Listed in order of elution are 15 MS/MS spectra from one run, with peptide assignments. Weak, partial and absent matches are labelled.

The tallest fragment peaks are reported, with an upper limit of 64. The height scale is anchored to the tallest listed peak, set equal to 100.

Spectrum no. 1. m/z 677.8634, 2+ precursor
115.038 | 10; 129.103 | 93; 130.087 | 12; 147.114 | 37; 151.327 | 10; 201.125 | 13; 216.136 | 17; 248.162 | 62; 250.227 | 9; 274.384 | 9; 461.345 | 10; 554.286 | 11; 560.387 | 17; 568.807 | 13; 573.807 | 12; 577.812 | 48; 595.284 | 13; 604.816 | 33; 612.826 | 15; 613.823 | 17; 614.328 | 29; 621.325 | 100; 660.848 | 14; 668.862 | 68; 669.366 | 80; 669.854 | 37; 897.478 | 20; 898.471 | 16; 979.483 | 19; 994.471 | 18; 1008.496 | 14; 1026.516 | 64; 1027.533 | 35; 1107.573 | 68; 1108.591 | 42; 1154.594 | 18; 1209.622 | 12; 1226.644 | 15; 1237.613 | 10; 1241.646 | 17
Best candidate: ISKEDAEALKTK plus a sodium ion in place of a proton (+21.982 Da), site not determined (90%)
Peak assignments:
621.325,y11^2
129.103,y1-H2O
669.366,p-NH3^2
668.862,p-H2O^2
1107.573,b10
1026.516,y9
248.162,y2
577.812,y10^2
147.114,y1
604.816,b11^2
897.478,y8
979.483,b9
1154.594,y10
1241.646,y11
216.136,SK internal
560.387,y5
1008.496,y9-H2O
568.807,y10-H2O^2
595.284,b5
201.125,b2
130.087,y1-NH3
554.286,b10^2

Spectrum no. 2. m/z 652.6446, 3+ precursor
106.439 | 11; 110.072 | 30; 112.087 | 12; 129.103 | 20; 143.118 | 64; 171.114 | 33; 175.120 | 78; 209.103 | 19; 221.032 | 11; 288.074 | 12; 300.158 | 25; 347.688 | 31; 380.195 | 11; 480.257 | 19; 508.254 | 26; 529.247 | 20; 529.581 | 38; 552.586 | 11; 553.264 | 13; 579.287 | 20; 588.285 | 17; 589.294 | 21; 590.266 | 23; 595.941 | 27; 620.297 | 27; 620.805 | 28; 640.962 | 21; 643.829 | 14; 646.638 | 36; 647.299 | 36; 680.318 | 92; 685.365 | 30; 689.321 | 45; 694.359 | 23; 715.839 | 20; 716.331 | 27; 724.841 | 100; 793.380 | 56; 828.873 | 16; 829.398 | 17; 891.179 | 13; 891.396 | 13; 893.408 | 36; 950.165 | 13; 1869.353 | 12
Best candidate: GIEAHAW[Oxidation]HGATDAEYRR (75%)
Peak assignments:
724.841,y12^2
680.318,y11-H2O^2
175.120,y1
143.118,a2
793.380,y13^2
689.321,y11^2
893.408,y15^2
646.638,p-H2O^3
171.114,b2
347.688,y5^2
110.072,immonium H
595.941,y15^3
716.331,y12-NH3^2
508.254,b5
300.158,b3
694.359,y5
715.839,y12-H2O^2
579.287,b6
209.103,AH internal
480.257,a5
588.285,y10^2
891.396,b16^2
112.087,immonium R-NH3

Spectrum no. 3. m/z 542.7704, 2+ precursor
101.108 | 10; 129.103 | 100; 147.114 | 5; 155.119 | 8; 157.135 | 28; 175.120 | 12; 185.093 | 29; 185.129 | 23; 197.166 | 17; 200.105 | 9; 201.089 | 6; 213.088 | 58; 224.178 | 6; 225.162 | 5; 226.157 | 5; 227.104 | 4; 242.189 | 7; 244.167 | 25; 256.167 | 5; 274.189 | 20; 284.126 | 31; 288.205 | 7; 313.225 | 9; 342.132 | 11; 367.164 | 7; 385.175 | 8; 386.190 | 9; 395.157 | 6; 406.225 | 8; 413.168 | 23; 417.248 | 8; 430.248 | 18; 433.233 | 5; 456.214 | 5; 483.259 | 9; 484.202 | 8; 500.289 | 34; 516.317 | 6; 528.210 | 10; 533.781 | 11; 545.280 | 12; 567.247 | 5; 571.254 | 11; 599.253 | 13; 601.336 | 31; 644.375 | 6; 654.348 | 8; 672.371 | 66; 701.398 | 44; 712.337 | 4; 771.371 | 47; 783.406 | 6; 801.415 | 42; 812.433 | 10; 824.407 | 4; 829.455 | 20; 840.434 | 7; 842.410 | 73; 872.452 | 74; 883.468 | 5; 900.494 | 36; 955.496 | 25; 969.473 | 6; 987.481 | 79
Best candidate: PDAEATPEVR (99%)
Share of listed intensity explained: 45% | Bond coverage: 8 of 9 | Specificity: one end was not made by the enzyme | Residues the ladder does not order: P7-E8
Peak assignments:
987.481,y9
872.452,y8
672.371,y6
213.088,b2
801.415,y7
500.289,y4
284.126,b3
601.336,y5
185.093,a2
413.168,b4
274.189,y2
175.120,y1
483.259,y4-NH3
484.202,b5
385.175,a4
395.157,b4-H2O
969.473,y9-H2O
201.089,AE internal
783.406,y7-H2O
456.214,a5
567.247,b6-H2O
227.104,PE internal

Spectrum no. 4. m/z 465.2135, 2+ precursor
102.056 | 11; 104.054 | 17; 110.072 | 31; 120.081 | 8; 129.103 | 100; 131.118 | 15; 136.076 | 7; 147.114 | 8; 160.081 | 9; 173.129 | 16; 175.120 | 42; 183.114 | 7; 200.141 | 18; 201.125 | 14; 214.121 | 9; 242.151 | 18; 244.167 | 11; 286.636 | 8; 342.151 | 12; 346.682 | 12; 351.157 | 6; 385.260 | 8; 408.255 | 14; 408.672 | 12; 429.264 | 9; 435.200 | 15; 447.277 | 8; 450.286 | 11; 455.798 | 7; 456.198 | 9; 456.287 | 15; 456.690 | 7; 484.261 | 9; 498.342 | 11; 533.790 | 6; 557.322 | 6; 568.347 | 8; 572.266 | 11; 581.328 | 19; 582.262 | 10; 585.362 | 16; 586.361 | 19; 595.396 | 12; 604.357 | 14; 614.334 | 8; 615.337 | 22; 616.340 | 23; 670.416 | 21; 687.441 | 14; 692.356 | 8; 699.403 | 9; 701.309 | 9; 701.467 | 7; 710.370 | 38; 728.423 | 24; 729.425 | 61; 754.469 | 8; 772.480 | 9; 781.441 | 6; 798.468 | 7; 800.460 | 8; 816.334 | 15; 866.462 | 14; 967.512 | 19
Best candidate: LDEHMER (98%)
Share of listed intensity explained: 21% | Bond coverage: 5 of 6 | Specificity: one end was not made by the enzyme | Residues the ladder does not order: M5-E6
Peak assignments:
175.120,y1
110.072,immonium H
104.054,immonium M
816.334,y6
435.200,y3
201.125,a2
408.672,y6^2
342.151,y5-H2O^2
102.056,immonium E
572.266,y4
701.309,y5
286.636,y4^2
351.157,y5^2

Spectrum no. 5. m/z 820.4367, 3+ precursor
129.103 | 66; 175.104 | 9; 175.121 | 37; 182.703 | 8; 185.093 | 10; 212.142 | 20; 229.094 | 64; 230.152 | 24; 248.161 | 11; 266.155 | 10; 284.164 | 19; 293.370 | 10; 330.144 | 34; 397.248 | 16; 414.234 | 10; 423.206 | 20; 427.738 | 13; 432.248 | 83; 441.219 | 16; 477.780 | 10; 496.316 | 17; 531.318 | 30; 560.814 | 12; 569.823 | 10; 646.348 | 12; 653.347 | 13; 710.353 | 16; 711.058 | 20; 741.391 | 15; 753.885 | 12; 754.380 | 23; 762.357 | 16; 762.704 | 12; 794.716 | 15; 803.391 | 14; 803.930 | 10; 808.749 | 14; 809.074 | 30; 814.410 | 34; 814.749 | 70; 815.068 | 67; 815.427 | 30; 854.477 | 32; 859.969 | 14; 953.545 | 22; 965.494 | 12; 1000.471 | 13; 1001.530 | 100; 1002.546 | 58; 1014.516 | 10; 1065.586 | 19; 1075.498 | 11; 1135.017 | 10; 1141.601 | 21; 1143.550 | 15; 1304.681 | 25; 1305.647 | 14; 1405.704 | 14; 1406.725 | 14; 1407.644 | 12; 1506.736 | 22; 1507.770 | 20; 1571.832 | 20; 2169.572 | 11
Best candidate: NNTKPSVIVTTYN[Ammonia-loss]NGKVDVPSTK (35%); else NNTKPSVIVTTYNN[Ammonia-loss]GKVDVPSTK (35%)
Peak assignments for the first candidate:
1001.530,y19^2
432.248,y4
814.749,p-NH3^3
129.103,y1-H2O
229.094,b2
330.144,b3
854.477,b8
531.318,y5
230.152,y2-H2O
953.545,b9
1506.736,y14
1141.601,y11
284.164,PSV internal
1065.586,y20^2
496.316,PSVIV internal
397.248,PSVI internal
741.391,b7
1405.704,y13
427.738,b8^2
753.885,y14^2
646.348,y6
248.161,y2
414.234,y4-H2O
1014.516,b19^2
185.093,PS internal

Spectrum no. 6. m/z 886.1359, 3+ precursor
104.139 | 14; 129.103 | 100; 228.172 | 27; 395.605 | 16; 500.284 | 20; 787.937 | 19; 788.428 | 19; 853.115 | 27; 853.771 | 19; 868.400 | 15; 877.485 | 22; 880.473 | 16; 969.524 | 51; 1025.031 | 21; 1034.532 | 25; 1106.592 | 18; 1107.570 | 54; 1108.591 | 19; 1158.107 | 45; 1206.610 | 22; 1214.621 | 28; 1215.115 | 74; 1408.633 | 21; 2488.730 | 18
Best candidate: VKNTFEPEHPGTVISKDYIGPQAK selected as M+1 (50%); else VKN[Deamidated]TFEPEHPGTVISKDYIGPQAK (5%)
Peak assignments for the first candidate:
129.103,y1-H2O
1215.115,y22^2 isotope
1214.621,y22^2
228.172,b2
1025.031,y19-NH3^2
500.284,y5
1106.592,y10

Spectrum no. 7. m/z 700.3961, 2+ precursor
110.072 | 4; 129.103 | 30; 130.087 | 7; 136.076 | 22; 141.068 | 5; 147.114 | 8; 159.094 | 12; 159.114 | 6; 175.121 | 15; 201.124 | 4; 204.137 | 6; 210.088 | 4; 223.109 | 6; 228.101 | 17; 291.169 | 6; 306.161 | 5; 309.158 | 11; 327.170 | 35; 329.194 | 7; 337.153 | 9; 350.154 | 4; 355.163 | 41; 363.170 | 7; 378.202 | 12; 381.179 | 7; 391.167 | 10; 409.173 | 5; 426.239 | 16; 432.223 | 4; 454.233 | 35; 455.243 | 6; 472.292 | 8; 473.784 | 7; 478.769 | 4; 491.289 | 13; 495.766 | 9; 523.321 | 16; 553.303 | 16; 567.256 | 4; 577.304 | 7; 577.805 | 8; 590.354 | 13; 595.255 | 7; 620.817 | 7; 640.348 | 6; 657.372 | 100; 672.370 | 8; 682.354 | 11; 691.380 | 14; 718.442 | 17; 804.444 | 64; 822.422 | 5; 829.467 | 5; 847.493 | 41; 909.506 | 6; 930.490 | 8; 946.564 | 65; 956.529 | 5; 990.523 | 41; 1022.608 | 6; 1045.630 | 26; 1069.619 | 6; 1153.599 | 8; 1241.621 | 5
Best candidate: [Glu->pyro-Glu]-EGSVVVEKVLSSGK (75%)
Peak assignments:
946.564,y9
355.163,b4
847.493,y8
327.170,a4
454.233,b5
129.103,y1-H2O
1045.630,y10
718.442,y7
228.101,a3
426.239,a5
523.321,y10^2
553.303,b6
491.289,y5
590.354,y6
378.202,y4
682.354,b7
337.153,b4-H2O
147.114,y1
473.784,y9^2
130.087,y1-NH3
204.137,y2
1022.608,b10
909.506,b9
291.169,y3
141.068,a2
201.124,LS internal

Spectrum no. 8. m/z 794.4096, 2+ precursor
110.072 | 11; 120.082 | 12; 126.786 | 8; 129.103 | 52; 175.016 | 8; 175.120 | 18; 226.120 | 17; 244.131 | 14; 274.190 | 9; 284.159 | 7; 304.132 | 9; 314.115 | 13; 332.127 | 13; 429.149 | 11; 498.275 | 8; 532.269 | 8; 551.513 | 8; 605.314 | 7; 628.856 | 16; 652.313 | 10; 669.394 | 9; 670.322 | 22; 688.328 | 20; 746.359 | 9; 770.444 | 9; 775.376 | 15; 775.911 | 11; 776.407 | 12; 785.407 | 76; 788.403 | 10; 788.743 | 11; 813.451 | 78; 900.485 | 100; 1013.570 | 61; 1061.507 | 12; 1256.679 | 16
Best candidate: EW[Oxidation]DKLSPAIEEVR (75%)
Peak assignments:
900.485,y8
813.451,y7
785.407,p-H2O^2
1013.570,y9
670.322,b5-H2O
688.328,b5
175.120,y1
1256.679,y11
628.856,y11^2
775.376,b6
244.131,DK internal
314.115,b2-H2O
332.127,b2
429.149,b3-H2O
274.190,y2
304.132,a2
532.269,y4

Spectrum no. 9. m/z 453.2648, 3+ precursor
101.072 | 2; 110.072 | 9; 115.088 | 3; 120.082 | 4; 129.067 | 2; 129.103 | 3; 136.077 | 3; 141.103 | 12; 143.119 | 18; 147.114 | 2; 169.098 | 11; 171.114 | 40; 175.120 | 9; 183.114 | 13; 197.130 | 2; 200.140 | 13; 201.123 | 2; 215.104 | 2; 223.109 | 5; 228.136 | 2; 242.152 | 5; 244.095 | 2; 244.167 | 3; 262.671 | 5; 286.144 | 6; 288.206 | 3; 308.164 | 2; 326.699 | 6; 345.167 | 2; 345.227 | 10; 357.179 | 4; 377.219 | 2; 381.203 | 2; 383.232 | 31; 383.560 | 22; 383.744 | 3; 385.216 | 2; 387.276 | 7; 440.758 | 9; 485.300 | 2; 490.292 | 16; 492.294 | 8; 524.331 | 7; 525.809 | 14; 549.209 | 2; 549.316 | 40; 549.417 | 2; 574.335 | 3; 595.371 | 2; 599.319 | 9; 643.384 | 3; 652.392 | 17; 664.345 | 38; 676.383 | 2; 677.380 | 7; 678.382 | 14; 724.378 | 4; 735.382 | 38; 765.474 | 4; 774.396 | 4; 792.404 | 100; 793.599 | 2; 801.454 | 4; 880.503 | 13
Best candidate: [Glu->pyro-Glu]-EVPAVDLGAHVIR (35%)
Peak assignments:
652.392,y6
490.292,y9^2
525.809,y10^2
880.503,y8
183.114,a2
175.120,y1
440.758,y8^2
110.072,immonium H
387.276,y3
524.331,y4
286.144,AVD internal
326.699,y6^2
262.671,y4^2
242.152,LGA internal
357.179,DLGA internal
765.474,y7
574.335,y11^2
288.206,y2
595.371,y5
308.164,b3

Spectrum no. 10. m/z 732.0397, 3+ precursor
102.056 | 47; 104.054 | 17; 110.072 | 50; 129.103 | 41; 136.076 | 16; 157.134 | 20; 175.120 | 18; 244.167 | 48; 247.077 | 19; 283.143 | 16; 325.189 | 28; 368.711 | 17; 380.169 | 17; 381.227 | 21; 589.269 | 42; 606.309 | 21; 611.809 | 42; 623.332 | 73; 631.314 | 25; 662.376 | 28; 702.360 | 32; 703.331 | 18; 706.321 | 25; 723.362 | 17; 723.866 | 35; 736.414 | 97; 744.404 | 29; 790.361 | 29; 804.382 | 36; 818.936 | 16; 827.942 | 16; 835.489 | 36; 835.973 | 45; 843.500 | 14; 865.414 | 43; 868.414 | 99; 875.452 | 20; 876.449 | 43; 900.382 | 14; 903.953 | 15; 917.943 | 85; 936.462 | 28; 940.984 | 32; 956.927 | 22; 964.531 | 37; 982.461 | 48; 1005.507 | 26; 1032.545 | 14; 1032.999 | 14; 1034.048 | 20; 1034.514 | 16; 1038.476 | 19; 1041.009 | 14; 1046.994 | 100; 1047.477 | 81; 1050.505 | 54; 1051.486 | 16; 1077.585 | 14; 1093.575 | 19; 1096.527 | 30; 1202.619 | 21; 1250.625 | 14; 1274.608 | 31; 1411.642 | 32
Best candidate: LAEEGADILDIGGESTR[Deamidated]PGHR (15%); else LAEEGADILDIGGESTRPGHR selected as M+1 (10%)
Peak assignments for the first candidate:
623.332,y5
110.072,immonium H
102.056,immonium E
876.449,y17^2
606.309,y5-NH3
157.134,a2
175.120,y1
1041.009,y20^2

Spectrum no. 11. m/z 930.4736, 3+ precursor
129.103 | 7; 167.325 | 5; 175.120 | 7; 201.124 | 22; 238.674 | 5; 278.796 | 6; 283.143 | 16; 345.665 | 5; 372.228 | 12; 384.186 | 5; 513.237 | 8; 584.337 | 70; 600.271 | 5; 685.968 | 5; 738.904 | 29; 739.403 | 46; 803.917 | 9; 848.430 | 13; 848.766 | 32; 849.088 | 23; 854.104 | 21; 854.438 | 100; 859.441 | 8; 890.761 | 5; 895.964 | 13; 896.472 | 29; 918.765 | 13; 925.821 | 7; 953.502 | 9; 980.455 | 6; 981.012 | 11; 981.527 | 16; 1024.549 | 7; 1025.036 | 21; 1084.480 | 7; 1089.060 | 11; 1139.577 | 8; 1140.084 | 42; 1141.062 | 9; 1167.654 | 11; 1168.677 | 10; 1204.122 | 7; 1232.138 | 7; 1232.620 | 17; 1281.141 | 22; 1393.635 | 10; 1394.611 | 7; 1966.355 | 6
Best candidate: DLPGQTESGLGQEPPDPAQEAQIVRR selected as M+1 (45%); else DLPGQ[Deamidated]TESGLGQEPPDPAQEAQIVRR (45%)
Peak assignments for the first candidate:
854.438,y24^3 isotope
584.337,y10^2
739.403,y13^2 isotope
1140.084,y21^2 isotope
896.472,y16^2 isotope
738.904,y13^2
201.124,a2
854.104,y24^3
283.143,PGQ internal
895.964,y16^2
981.012,y18^2
1089.060,y20^2
1167.654,y10
513.237,PGQTE internal
1139.577,y21^2
1024.549,y19^2
1232.138,y23^2
175.120,y1

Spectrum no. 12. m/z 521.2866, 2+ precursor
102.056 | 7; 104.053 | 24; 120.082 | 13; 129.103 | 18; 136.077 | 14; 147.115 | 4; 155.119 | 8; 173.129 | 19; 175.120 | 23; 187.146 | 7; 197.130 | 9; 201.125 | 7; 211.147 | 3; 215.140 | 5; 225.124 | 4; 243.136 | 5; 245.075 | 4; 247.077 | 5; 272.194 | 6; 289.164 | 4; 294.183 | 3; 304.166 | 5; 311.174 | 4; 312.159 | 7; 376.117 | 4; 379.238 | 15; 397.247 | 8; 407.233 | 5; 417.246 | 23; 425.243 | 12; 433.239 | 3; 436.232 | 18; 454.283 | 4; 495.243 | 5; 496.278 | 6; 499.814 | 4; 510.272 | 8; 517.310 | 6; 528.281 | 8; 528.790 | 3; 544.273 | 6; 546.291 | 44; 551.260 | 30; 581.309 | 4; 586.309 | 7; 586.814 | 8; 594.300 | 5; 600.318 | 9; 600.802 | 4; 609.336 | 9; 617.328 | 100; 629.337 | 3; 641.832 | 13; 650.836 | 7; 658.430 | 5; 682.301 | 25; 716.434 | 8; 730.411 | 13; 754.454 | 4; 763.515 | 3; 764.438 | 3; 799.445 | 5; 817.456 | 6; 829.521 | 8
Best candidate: [Glu->pyro-Glu]-ELSLAELER (70%)
Peak assignments:
617.328,y5
546.291,y4
175.120,y1
417.246,y3
173.129,LS-CO internal
730.411,y6
425.243,b4
197.130,a2
397.247,a4
528.281,y4-H2O
312.159,b3
102.056,immonium E
201.125,LS internal
817.456,y7
496.278,b5
407.233,b4-H2O
304.166,y2
215.140,EL-CO internal
243.136,EL internal
799.445,y7-H2O
225.124,b2

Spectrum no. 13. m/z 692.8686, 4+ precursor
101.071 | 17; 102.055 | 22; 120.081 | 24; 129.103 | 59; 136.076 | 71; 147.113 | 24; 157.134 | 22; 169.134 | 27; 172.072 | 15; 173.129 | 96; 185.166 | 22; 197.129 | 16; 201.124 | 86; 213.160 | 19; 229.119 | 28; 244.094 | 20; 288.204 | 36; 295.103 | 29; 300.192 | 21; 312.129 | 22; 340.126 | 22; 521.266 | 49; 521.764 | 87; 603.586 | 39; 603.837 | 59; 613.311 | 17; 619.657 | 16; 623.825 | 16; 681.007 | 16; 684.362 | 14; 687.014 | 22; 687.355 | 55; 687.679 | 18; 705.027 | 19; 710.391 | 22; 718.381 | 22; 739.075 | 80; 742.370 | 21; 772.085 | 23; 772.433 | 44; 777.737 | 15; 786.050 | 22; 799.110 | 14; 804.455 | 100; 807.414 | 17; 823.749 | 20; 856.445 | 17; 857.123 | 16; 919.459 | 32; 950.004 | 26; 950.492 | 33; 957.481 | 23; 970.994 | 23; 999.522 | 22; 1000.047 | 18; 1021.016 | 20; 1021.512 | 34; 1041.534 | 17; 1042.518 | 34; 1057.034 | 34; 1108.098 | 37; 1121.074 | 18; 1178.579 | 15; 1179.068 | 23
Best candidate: TVVLDQATGEFRIPN[Deamidated]GSIGHRWEGK (35%)
Peak assignments:
173.129,a2
201.124,b2
129.103,y1-H2O
1021.512,y18^2
1057.034,y19^2
950.492,b18^2
120.081,immonium F
147.113,y1
970.994,y17^2
786.050,y21^3
102.055,immonium E
300.192,b3
823.749,y22^3
705.027,y19^3
1121.074,y20^2
101.071,immonium Q
1178.579,y21^2

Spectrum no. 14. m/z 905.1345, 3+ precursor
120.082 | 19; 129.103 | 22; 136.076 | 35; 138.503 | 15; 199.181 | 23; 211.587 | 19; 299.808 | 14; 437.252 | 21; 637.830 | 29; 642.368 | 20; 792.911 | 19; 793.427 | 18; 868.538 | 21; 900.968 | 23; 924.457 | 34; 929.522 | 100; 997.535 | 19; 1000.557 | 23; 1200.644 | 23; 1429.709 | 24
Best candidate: KSGGNVVLLSEAEYNNLMENLYVR selected as M+1 (55%)
Peak assignments:
136.076,immonium Y
924.457,y7
1429.709,b14-H2O
868.538,b9
437.252,y3
642.368,b7
793.427,y6

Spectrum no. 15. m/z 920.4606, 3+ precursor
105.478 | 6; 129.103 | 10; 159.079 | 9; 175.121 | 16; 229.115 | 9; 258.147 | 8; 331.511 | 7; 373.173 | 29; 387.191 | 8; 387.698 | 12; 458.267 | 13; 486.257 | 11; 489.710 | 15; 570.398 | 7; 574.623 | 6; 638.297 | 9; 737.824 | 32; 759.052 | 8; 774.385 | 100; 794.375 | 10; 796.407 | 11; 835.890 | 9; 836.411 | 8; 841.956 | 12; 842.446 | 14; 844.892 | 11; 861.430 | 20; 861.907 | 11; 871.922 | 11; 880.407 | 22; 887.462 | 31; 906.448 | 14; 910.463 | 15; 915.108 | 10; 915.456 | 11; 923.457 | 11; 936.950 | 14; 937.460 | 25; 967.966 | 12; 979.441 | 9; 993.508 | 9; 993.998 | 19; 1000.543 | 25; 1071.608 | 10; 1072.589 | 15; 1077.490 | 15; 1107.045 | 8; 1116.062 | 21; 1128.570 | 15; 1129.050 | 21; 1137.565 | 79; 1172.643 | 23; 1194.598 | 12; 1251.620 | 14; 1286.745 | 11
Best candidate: TGVDLPELDVPGQDLTALLPEEMLR with a calcium ion in place of two protons (+37.947 Da) (unlocalised) (40%)
Peak assignments:
774.385,y6
1137.565,y20^2
887.462,y7
373.173,b4
1000.543,y8
1172.643,y10
1129.050,y20-NH3^2
175.121,y1
1128.570,y20-H2O^2
1077.490,b10
1251.620,y22^2
458.267,a5
387.698,y6^2
967.966,y17^2
841.956,y15^2
486.257,b5
1071.608,y9
159.079,b2
258.147,b3

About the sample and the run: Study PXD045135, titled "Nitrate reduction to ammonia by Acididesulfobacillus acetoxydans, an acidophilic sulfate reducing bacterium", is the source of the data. Species of origin: Acididesulfobacillus acetoxydans. Recorded for this sample: strain: DSM 29876; material: cells; medium: anoxic basal medium with glycerol and yeast extract; time: mid-exponential phase; treatment: nitrate as electron acceptor (20 mM nitrate). enzyme=trypsin. Data were collected with HCD fragmentation on Orbitrap Exploris 480.